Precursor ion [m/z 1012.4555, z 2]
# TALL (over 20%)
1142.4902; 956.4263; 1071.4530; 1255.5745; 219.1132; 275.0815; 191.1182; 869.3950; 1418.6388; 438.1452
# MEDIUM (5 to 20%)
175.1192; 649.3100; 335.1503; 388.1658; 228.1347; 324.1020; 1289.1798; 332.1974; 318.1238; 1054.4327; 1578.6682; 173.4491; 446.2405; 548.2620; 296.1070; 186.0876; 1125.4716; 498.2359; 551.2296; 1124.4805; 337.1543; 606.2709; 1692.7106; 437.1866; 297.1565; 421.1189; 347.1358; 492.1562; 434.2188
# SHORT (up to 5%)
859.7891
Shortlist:
  AFINC[Carbamidomethyl]YIAN[Deamidated]SGYTNVC[Carbamidomethyl]R (0.99)
Mods: carbamidomethylation on C5, deamidation on N9 and carbamidomethylation on C16 | Calculated mass: 2022.8928 Da | Intensity explained: 91% | Neutral mass: 2022.896 Da | Order not fixed by the main ion series: A1-F2, G11-Y12
Ion assignments:
175.1192 → y1
335.1503 → y2
434.2188 → y3
548.2620 → y4
649.3100 → y5
869.3950 → y7
956.4263 → y8
1071.4530 → y9
1142.4902 → y10
1255.5745 → y11
1418.6388 → y12
1578.6682 → y13
1692.7106 → y14
219.1132 → b2
332.1974 → b3
446.2405 → b4
606.2709 → b5
318.1238 → y2-NH3
1054.4327 → y9-NH3
1124.4805 → y10-H2O
1125.4716 → y10-NH3
191.1182 → a2
228.1347 → int IN
275.0815 → int NC[Carbamidomethyl]
296.1070 → int C[Carbamidomethyl]Y-CO
324.1020 → int C[Carbamidomethyl]Y
388.1658 → int INC[Carbamidomethyl]
437.1866 → int C[Carbamidomethyl]YI
438.1452 → int NC[Carbamidomethyl]Y
551.2296 → int INC[Carbamidomethyl]Y

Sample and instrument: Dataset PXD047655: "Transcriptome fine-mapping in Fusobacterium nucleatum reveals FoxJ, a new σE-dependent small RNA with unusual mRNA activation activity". Origin (species): Fusobacterium nucleatum subsp. nucleatum ATCC 23726. Sample details: strain: ATCC 23726; material: cells; genome: NZ_CP028109.1. enzyme=trypsin. Precursors were fragmented using HCD; instrument: Orbitrap Fusion.